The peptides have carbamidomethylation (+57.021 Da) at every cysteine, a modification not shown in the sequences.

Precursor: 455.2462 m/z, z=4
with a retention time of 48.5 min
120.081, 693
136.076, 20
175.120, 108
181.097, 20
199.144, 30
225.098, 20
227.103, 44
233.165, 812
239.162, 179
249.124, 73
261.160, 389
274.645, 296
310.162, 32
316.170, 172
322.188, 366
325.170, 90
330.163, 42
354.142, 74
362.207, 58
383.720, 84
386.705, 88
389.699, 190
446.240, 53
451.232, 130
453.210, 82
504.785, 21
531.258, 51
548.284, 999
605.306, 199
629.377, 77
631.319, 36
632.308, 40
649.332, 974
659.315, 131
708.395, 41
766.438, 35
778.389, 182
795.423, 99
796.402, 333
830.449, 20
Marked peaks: imm(F) = 120.081 | y1 = 175.120 | b2 = 225.098 | b3 = 354.142 | y7 2+ = 383.720 | b4 = 453.210 | y9 2+ = 504.785 | y6 = 629.377 | y7 = 766.438
Leading candidate: SHEVPFILEHGQIVGR (0.90)
PTMs: none
Elemental formula: C82H128N24O23
Intensity explained: 16%
Cleavages seen: 7 of 15
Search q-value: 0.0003
Protein: Uncharacterized protein (BruAb1_0332, Q57F52)
Neutral mass: 1816.956 Da
Probably co-isolated: LFTPEFR/2 at m/z 455.25, with b2 = 261.160 | y2 = 322.188 | b3 = 362.207 | y3 = 451.232 | y4 = 548.284 | y5 = 649.332 | y6 = 796.402

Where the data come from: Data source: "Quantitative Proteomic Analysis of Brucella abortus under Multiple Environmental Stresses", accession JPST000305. The sample originates from Brucella abortus. Sample conditions: strain: 104-M; material: cells. The protein sample was treated with trypsin for digestion. What were the spectra measured on? Q Exactive.